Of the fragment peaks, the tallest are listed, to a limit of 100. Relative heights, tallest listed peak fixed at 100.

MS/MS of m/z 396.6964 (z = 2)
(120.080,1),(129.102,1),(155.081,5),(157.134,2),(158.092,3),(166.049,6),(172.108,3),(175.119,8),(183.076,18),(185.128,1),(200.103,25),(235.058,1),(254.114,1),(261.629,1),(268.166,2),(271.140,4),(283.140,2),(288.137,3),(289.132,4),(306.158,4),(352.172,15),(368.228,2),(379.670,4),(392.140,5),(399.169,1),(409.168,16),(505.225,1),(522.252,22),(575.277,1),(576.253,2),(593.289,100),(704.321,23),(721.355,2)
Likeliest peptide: AQALCMR (0.99)
Explained intensity: 85%
Cleavages seen: 5 of 6
Protein: Ketol-acid reductoisomerase (NADP(+)) (ilvC, B2URB8)
Observed mass: 791.378 Da
Order taken from the database: A1-Q2
Identified fragments: 175.12 [y1] | 306.16 [y2] | 409.17 [y3] | 522.25 [y4] | 261.63 [y4++] | 593.29 [y5] | 200.10 [b2] | 271.14 [b3] | 158.09 [y1-NH3] | 289.13 [y2-NH3] | 392.14 [y3-NH3] | 505.23 [y4-NH3] | 704.32 [y6-NH3] | 183.08 [b2-NH3] | 254.11 [b3-NH3] | 172.11 [a2] | 157.13 [int AL-CO] | 185.13 [int AL] | 235.06 [int CM] | 288.14 [int ALC]

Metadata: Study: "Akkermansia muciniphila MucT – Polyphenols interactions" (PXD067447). The sample analysed here came from Akkermansia muciniphila ATCC BAA-835. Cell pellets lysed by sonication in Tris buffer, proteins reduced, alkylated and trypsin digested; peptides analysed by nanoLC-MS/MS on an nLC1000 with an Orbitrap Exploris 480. Sample details: strain: MucT (ATCC BAA-835); material: cells; medium: basal medium; treatment: vehicle control; time: 21 h. The digest was prepared with trypsin. Mass spectrometer: Orbitrap Exploris 480. Fragmentation method: HCD.